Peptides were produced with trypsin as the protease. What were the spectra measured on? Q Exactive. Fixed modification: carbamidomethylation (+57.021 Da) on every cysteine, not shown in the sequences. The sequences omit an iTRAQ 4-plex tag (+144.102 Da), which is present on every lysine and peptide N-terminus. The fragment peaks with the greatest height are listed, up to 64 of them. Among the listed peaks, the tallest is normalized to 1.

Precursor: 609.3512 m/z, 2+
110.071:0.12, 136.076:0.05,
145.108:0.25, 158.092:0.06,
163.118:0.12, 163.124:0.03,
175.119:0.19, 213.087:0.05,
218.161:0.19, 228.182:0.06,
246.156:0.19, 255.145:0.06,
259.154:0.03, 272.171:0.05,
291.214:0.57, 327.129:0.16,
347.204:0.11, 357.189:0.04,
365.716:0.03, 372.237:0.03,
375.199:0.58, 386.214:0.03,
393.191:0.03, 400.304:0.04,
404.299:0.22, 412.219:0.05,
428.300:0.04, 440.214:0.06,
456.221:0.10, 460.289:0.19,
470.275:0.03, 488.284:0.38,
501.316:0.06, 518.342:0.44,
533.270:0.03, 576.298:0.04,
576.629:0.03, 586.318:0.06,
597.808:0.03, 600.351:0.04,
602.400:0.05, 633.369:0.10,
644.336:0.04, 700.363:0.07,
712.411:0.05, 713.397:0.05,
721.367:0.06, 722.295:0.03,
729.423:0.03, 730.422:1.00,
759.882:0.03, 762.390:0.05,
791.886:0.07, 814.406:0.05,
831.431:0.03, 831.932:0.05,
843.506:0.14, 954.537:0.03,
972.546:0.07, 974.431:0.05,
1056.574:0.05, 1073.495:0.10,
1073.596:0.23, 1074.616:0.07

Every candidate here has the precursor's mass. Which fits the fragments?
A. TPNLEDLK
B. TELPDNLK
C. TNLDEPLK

TELPDNLK, candidate B.

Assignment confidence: firm
Ion assignments: 145.11 cleaved tag; 213.09 int(PD); 218.16 a1+; 246.16 b1+; 291.21 y1+; 327.13 int(PDN); 347.20 a2+; 357.19 b2-H2O+; 365.72 y5++; 375.20 b2+; 404.30 y2+; 440.21 int(LPDN); 460.29 a3+; 470.28 b3-H2O+; 488.28 b3+; 501.32 y3-NH3+; 518.34 y3+; 600.35 precursor-H2O++; 633.37 y4+; 700.36 b5+; 712.41 y5-H2O+; 713.40 y5-NH3+; 730.42 y5+; 814.41 b6+; 843.51 y6+; 954.54 y7-H2O+; 972.55 y7+